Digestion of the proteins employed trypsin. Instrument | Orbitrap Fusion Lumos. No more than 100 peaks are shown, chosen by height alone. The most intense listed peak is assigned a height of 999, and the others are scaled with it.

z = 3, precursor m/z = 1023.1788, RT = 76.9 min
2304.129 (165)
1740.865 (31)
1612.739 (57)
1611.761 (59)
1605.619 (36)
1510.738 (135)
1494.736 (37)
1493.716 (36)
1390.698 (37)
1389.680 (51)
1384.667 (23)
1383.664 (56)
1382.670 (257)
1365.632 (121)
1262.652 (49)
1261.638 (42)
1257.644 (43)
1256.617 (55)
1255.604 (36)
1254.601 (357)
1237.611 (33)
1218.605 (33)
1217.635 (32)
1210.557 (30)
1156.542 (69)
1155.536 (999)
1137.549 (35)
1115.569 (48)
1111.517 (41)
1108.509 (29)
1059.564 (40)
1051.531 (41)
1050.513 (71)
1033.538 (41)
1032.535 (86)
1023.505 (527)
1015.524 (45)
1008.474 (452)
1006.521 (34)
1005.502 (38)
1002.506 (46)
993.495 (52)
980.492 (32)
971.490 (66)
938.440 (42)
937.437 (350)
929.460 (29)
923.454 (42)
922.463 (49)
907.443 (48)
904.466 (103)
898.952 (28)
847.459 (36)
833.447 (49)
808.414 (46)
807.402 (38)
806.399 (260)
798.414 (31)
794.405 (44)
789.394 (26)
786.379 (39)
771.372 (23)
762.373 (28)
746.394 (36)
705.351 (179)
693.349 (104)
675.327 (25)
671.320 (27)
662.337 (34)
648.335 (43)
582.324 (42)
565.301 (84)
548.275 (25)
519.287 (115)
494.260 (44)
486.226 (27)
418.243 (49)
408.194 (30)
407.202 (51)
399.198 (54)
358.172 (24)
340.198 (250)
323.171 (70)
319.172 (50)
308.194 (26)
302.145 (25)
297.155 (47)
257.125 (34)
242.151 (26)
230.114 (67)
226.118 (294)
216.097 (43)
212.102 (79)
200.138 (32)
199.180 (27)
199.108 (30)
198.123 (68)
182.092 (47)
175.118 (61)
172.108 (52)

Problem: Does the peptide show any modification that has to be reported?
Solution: No.

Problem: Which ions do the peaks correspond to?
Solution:
172.11,a2
175.12,y1
182.09,b2-H2O
198.12,PQ-CO internal
212.10,PN internal
226.12,PQ internal
230.11,QT internal
257.13,QQ internal
297.16,b3
302.15,y3-NH3
308.19,PPL internal
319.17,y3
323.17,PQP internal
340.20,PNK internal
358.17,QTQ internal
407.20,b4-H2O
418.24,y4
486.23,QTQQ internal
494.26,PPLGE internal
519.29,y5
648.34,y6
705.35,y7
746.39,b7-H2O
806.40,y8
807.40,y8 isotope
898.95,b17-NH3++
937.44,y9
938.44,y9 isotope
980.49,y28+++
1008.47,y10
1155.54,y11
1156.54,y11 isotope
1254.60,y12
1255.60,y12 isotope
1256.62,y12 2nd isotope
1257.64,b12
1365.63,y13-NH3
1382.67,y13
1383.66,y13 isotope
1384.67,y13 2nd isotope
1493.72,y14-NH3
1510.74,y14
1611.76,y15
2304.13,y22

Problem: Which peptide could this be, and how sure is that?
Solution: QAPQPNKPPLGEAQTQQVFAMTGETVGSR - 0.99